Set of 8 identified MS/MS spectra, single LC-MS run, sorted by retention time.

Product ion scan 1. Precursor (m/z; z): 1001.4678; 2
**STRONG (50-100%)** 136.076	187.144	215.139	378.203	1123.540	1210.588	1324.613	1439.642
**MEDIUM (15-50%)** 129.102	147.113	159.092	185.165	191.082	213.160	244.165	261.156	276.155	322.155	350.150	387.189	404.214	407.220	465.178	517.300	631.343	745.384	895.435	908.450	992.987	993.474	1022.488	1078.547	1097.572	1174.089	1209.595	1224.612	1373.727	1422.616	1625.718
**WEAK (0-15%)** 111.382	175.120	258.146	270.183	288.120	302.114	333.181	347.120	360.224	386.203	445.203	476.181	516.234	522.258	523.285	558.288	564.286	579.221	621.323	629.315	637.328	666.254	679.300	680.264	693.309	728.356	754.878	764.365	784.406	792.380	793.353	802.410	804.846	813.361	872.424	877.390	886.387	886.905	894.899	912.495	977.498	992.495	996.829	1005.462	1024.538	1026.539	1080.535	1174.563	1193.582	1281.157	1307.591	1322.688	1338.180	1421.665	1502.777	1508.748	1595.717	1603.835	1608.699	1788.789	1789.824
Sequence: SGDSFGELMTNNKVDYPK (very likely, 90%)
Precursor mass error: +3.0 ppm; Protein's organism: Cellulophaga lytica
What each peak is:
| m/z | ion |
|---|---|
| 129.10 | y1-H2O+ |
| 136.08 | imm. Y |
| 147.11 | y1+ |
| 244.17 | y2+ |
| 347.12 | b4+ |
| 476.18 | b5-H2O+ |
| 522.26 | y4+ |
| 621.32 | y5+ |
| 680.26 | b7+ |
| 754.88 | y13++ |
| 977.50 | y8+ |
| 1078.55 | y9+ |
| 1209.60 | y10+ |
| 1322.69 | y11+ |
| 1508.75 | y13+ |
| 1595.72 | b15+ |

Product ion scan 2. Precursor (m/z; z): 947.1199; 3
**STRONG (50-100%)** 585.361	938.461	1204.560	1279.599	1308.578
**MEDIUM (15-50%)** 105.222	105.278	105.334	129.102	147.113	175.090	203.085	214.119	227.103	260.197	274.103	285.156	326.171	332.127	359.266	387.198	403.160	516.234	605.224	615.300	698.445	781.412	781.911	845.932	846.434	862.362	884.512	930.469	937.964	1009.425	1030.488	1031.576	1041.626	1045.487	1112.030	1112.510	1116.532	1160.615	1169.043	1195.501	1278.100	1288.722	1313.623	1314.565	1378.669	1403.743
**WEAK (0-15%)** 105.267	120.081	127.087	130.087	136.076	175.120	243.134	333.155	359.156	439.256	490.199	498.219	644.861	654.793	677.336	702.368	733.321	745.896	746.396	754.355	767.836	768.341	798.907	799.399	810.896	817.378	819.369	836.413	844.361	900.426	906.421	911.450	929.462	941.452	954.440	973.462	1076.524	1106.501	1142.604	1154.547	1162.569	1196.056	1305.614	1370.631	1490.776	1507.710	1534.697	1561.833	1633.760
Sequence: VNAFANYNFSDRTNASLNYTMVGNR (very likely, 90%)
Precursor mass error: +8.3 ppm; Protein's organism: Cellulophaga lytica
What each peak is:
| m/z | ion |
|---|---|
| 120.08 | imm. F |
| 136.08 | imm. Y |
| 175.12 | y1+ |
| 214.12 | b2+ |
| 285.16 | b3+ |
| 677.34 | y6+ |
| 798.91 | y14++ |
| 941.45 | parent-NH3+++ |
| 954.44 | y8+ |
| 973.46 | y17++ |
| 1030.49 | y18++ |
| 1112.03 | y19++ |
| 1154.55 | y10+ |
| 1169.04 | y20++ |
| 1196.06 | y21-NH3++ |
| 1204.56 | y21++ |
| 1278.10 | y22++ |
| 1313.62 | y23++ |
| 1370.63 | y24++ |
Looks chimeric with: SGELEVYADSYFTEKR, 2+, precursor 947.45. Ions: b3+ 274.10, b5+ 516.23, b6+ 615.30, y7+ 930.47, y9+ 1116.53, y10+ 1279.60, y11+ 1378.67, y12+ 1507.71

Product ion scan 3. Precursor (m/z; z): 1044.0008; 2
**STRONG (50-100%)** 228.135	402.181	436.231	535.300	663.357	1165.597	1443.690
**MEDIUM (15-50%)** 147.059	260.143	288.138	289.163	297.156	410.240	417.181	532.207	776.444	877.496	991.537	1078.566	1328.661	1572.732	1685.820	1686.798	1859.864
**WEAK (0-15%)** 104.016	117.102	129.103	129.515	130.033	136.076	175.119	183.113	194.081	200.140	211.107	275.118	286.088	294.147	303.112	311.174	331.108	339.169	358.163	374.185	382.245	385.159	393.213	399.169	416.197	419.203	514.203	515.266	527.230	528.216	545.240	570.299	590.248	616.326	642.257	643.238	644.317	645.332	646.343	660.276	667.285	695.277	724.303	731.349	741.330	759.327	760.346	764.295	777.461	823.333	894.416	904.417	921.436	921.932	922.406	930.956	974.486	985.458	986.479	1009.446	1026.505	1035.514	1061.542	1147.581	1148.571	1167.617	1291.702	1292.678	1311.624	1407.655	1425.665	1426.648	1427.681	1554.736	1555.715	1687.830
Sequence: VQC[+71.0371]LEDYSSNTLQVFNR (very likely, 90%)
Protein's organism: Cellulophaga lytica
What each peak is:
| m/z | ion |
|---|---|
| 136.08 | imm. Y |
| 175.12 | y1+ |
| 200.14 | a2+ |
| 211.11 | b2-NH3+ |
| 228.14 | b2+ |
| 260.14 | int. C[+71.0371]L-CO |
| 275.12 | int. QC[+71.0371]-CO |
| 288.14 | int. C[+71.0371]L |
| 289.16 | y2+ |
| 303.11 | int. QC[+71.0371] |
| 358.16 | int. LED |
| 374.19 | a3+ |
| 385.16 | b3-NH3+ |
| 399.17 | int. C[+71.0371]LE-H2O |
| 402.18 | b3+ |
| 416.20 | int. QC[+71.0371]L |
| 417.18 | int. C[+71.0371]LE |
| 419.20 | y3-NH3+ |
| 436.23 | y3+ |
| 515.27 | b4+ |
| 532.21 | int. C[+71.0371]LED |
| 535.30 | y4+ |
| 545.24 | int. QC[+71.0371]LE |
| 663.36 | y5+ |
| 741.33 | b6-H2O+ |
| 776.44 | y6+ |
| 877.50 | y7+ |
| 921.44 | y15-H2O++ |
| 921.93 | y15-H2O++ isotope |
| 922.41 | b7+ |
| 985.46 | y16-H2O++ |
| 991.54 | y8+ |
| 1061.54 | y9-NH3+ |
| 1078.57 | y9+ |
| 1147.58 | y10-H2O+ |
| 1148.57 | y10-NH3+ |
| 1165.60 | y10+ |
| 1311.62 | y11-NH3+ |
| 1328.66 | y11+ |
| 1443.69 | y12+ |
| 1554.74 | y13-H2O+ |
| 1555.72 | y13-NH3+ |
| 1572.73 | y13+ |
| 1685.82 | y14+ |
| 1859.86 | y15+ |

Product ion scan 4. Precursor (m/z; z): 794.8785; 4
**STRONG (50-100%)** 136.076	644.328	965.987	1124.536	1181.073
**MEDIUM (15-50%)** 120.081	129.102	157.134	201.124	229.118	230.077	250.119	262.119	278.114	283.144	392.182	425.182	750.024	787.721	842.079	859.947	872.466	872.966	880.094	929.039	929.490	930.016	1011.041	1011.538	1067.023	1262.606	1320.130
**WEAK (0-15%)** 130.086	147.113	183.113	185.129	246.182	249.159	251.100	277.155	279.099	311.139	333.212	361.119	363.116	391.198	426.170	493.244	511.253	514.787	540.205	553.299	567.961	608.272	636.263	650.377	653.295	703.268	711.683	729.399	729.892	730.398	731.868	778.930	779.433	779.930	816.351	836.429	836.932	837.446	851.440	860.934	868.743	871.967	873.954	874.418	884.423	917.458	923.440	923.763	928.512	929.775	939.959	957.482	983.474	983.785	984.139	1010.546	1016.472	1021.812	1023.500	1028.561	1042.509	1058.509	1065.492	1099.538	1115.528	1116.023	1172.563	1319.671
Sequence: IDYFNYLDSDPDQKTDRYNFLGYSVK (near certain, 99%)
Precursor mass error: +2.3 ppm; Protein's organism: Cellulophaga lytica
What each peak is:
| m/z | ion |
|---|---|
| 120.08 | imm. F |
| 129.10 | y1-H2O+ |
| 130.09 | y1-NH3+ |
| 136.08 | imm. Y |
| 147.11 | y1+ |
| 201.12 | a2+ |
| 229.12 | b2+ |
| 246.18 | y2+ |
| 250.12 | int. NY-CO |
| 262.12 | int. FN |
| 277.16 | y5++ |
| 278.11 | int. NY |
| 279.10 | int. DY |
| 283.14 | int. YF-CO |
| 311.14 | int. YF |
| 333.21 | y3+ |
| 391.20 | int. NYL |
| 392.18 | b3+ |
| 425.18 | int. YFN |
| 553.30 | y5+ |
| 636.26 | b5-NH3+ |
| 644.33 | y16+++ |
| 653.30 | b5+ |
| 711.68 | y18+++ |
| 731.87 | y12++ |
| 750.02 | y19+++ |
| 787.72 | y20+++ |
| 816.35 | b6+ |
| 842.08 | y21+++ |
| 851.44 | y14-NH3++ |
| 859.95 | y14++ |
| 880.09 | y22+++ |
| 917.46 | y15++ |
| 957.48 | y16-NH3++ |
| 965.99 | y16++ |
| 983.47 | y24+++ |
| 1021.81 | y25+++ |
| 1023.50 | y17++ |
| 1058.51 | y18-NH3++ |
| 1067.02 | y18++ |
| 1115.53 | y19-H2O++ |
| 1116.02 | y19-NH3++ |
| 1124.54 | y19++ |
| 1172.56 | y20-NH3++ |
| 1181.07 | y20++ |
| 1262.61 | y21++ |

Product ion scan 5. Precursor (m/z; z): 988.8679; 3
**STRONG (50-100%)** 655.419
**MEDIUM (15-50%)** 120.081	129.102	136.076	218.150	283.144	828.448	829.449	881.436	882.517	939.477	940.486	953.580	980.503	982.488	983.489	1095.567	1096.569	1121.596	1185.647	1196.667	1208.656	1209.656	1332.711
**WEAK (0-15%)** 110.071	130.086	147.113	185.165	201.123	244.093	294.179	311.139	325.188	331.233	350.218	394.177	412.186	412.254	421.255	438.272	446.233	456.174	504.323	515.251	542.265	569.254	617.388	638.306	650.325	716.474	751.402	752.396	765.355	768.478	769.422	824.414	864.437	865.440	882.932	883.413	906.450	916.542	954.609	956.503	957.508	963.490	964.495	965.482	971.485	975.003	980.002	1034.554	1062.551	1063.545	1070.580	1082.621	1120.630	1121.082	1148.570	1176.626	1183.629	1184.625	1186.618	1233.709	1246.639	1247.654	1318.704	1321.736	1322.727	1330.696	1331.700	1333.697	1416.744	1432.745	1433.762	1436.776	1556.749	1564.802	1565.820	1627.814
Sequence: IVKYLVEAGFLNSNGYNEANIPNLIAK (near certain, 99%)
Precursor mass error: +2.1 ppm; Protein's organism: Cellulophaga lytica
What each peak is:
| m/z | ion |
|---|---|
| 120.08 | imm. F |
| 129.10 | y1-H2O+ |
| 130.09 | y1-NH3+ |
| 136.08 | imm. Y |
| 147.11 | y1+ |
| 185.17 | a2+ |
| 201.12 | y2-NH3+ |
| 218.15 | y2+ |
| 325.19 | int. NIP |
| 331.23 | y3+ |
| 412.25 | int. NLIA |
| 438.27 | int. IPNL |
| 504.32 | b4+ |
| 655.42 | y6+ |
| 716.47 | b6+ |
| 916.54 | b8+ |
| 953.58 | y9+ |
| 1082.62 | y10+ |
| 1120.63 | b10+ |
| 1196.67 | y11+ |
| 1233.71 | b11+ |
| 1416.74 | y13+ |
Looks chimeric with: VIHAFYNDDDILMLAVK, 2+, precursor 989.01. Ions: b3+ 350.22, b4+ 421.26, y11+ 1246.64, y14+ 1627.81

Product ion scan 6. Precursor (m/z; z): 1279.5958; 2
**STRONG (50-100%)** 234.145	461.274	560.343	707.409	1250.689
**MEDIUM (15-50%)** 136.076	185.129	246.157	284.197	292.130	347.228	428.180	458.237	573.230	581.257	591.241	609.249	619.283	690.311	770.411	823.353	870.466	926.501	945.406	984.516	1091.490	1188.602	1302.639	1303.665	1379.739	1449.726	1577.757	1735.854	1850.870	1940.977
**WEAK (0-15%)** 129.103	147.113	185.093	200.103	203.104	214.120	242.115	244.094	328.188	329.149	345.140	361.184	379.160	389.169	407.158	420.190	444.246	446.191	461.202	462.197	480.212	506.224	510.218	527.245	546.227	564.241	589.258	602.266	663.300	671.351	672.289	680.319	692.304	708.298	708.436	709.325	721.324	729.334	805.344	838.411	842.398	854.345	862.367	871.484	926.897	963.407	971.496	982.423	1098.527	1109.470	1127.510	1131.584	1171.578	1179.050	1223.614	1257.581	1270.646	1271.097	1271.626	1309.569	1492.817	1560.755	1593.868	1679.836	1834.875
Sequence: TTGEGYVDGTQFNGFNYFVNISK (near certain, 99%)
Precursor mass error: +0.4 ppm; Protein's organism: Cellulophaga lytica
What each peak is:
| m/z | ion |
|---|---|
| 129.10 | y1-H2O+ |
| 136.08 | imm. Y |
| 147.11 | y1+ |
| 185.09 | b2-H2O+ |
| 203.10 | b2+ |
| 214.12 | int. VN |
| 234.15 | y2+ |
| 242.12 | b3-H2O+ |
| 244.09 | int. GEG |
| 345.14 | int. TGEG |
| 347.23 | y3+ |
| 389.17 | b4+ |
| 407.16 | int. GEGY |
| 428.18 | b5-H2O+ |
| 444.25 | y4-NH3+ |
| 446.19 | b5+ |
| 461.27 | y4+ |
| 560.34 | y5+ |
| 581.26 | a6+ |
| 591.24 | b6-H2O+ |
| 609.25 | b6+ |
| 690.31 | b7-H2O+ |
| 707.41 | y6+ |
| 805.34 | b8-H2O+ |
| 823.35 | b8+ |
| 862.37 | b9-H2O+ |
| 870.47 | y7+ |
| 963.41 | b10-H2O+ |
| 984.52 | y8+ |
| 1109.47 | b11+ |
| 1131.58 | y9+ |
| 1171.58 | y10-NH3+ |
| 1188.60 | y10+ |
| 1271.10 | parent-NH3++ |
| 1302.64 | y11+ |
| 1449.73 | y12+ |
| 1560.76 | y13-NH3+ |
| 1577.76 | y13+ |
| 1735.85 | y15+ |
| 1850.87 | y16+ |

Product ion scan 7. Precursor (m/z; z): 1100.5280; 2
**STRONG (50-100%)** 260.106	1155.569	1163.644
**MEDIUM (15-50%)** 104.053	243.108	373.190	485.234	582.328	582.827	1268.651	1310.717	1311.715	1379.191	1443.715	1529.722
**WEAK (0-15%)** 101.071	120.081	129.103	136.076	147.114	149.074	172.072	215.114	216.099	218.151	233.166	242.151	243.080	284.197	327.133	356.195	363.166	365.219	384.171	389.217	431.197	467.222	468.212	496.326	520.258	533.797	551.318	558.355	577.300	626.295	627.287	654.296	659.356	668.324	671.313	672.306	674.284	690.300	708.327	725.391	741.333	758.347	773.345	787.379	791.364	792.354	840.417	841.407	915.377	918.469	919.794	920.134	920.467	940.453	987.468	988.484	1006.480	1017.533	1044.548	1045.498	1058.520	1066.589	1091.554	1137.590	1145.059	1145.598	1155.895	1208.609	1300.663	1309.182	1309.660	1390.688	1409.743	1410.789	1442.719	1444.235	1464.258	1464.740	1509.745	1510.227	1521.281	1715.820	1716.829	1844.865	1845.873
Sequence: NGAIEWSC[+71.0371]LPAFDSSSVFAK (very likely, 90%)
Protein's organism: Cellulophaga lytica
What each peak is:
| m/z | ion |
|---|---|
| 120.08 | imm. F |
| 129.10 | y1-H2O+ |
| 147.11 | y1+ |
| 172.07 | b2+ |
| 215.11 | a3+ |
| 218.15 | y2+ |
| 242.15 | int. GAI |
| 243.11 | b3+ |
| 356.20 | b4+ |
| 365.22 | y3+ |
| 467.22 | b5-H2O+ |
| 468.21 | b5-NH3+ |
| 485.23 | b5+ |
| 551.32 | y5+ |
| 654.30 | b6-NH3+ |
| 671.31 | b6+ |
| 725.39 | y7+ |
| 741.33 | b7-NH3+ |
| 758.35 | b7+ |
| 840.42 | y8+ |
| 915.38 | b8-NH3+ |
| 987.47 | y9+ |
| 1006.48 | y18-NH3++ |
| 1045.50 | b9+ |
| 1058.52 | y10+ |
| 1155.57 | y11+ |
| 1268.65 | y12+ |
| 1442.72 | y13+ |
| 1443.72 | y13+ isotope |
| 1529.72 | y14+ |
| 1715.82 | y15+ |
| 1716.83 | y15+ isotope |
| 1844.87 | y16+ |
| 1845.87 | y16+ isotope |

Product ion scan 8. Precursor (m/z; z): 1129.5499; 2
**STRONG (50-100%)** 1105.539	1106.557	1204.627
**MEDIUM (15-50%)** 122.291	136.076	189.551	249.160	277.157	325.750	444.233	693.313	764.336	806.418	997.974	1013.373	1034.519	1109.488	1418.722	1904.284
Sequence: LYFGDDETLVAEVIDNTTSR (very likely, 90%)
Precursor mass error: +4.5 ppm; Protein's organism: Cellulophaga lytica
What each peak is:
| m/z | ion |
|---|---|
| 136.08 | imm. Y |
| 249.16 | a2+ |
| 277.16 | b2+ |
| 693.31 | y6+ |
| 1034.52 | y9+ |
| 1105.54 | y10+ |
| 1204.63 | y11+ |
| 1418.72 | y13+ |

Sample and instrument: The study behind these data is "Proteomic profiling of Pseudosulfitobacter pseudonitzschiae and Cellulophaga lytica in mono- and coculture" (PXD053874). Organisms in this study: Cellulophaga lytica and Pseudosulfitobacter pseudonitzschiae. Conditions of this sample: material: cells from agar colonies; medium: RMAR agar (1.2% agar). Digestion protease: trypsin. Acquisition details: instrument Orbitrap Exploris 480, fragmentation HCD.